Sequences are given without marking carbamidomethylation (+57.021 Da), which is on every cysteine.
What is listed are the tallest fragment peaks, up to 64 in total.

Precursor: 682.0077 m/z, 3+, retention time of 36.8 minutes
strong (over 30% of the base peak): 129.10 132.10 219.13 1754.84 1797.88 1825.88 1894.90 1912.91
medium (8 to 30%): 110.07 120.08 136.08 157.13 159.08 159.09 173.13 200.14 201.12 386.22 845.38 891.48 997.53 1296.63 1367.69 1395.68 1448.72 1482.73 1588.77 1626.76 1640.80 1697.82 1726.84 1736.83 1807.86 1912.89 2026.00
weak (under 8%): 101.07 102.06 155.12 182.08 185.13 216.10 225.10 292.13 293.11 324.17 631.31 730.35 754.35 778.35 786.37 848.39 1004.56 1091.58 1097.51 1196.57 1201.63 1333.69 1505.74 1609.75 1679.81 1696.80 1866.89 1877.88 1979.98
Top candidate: AKWNTEDKVSHVSTGGGASL, probability 99%
Modifications: none
Formula: C87H138N26O31
Monoisotopic mass: 2043.0021 Da
Mass error: -0.4 ppm
Backbone bonds with an ion: 11 of 19
Protein: Phosphoglycerate kinase 1 (Pgk1, P09411)
Peak identities:
| m/z | ion |
|---|---|
| 132.10 | y1+ |
| 219.13 | y2+ |
| 200.14 | b2+ |
| 386.22 | b3+ |
| 730.35 | b6+ |
| 845.38 | b7+ |
| 1296.63 | b11+ |
| 1482.73 | b13+ |
| 1640.80 | b15+ |
| 1697.82 | b16+ |
| 1754.84 | b17+ |
| 1825.88 | b18+ |
| 1912.91 | b19+ |
| 201.12 | y2-H2O+ |
| 631.31 | y8-H2O+ |
| 1679.81 | b16-H2O+ |
| 1736.83 | b17-H2O+ |
| 1807.86 | b18-H2O+ |
| 1894.90 | b19-H2O+ |
| 1726.84 | a17+ |
| 1797.88 | a18+ |
| 159.08 | internal TG |
| 216.10 | internal NT |
| 225.10 | internal SH |
| 324.17 | internal VSH |
| 102.06 | E immonium |
| 110.07 | H immonium |
| 159.09 | W immonium |

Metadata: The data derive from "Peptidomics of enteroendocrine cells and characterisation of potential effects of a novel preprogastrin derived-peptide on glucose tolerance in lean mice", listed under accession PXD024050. The biological source of the sample is Mus musculus. Protease: none. What were the spectra measured on? Q Exactive.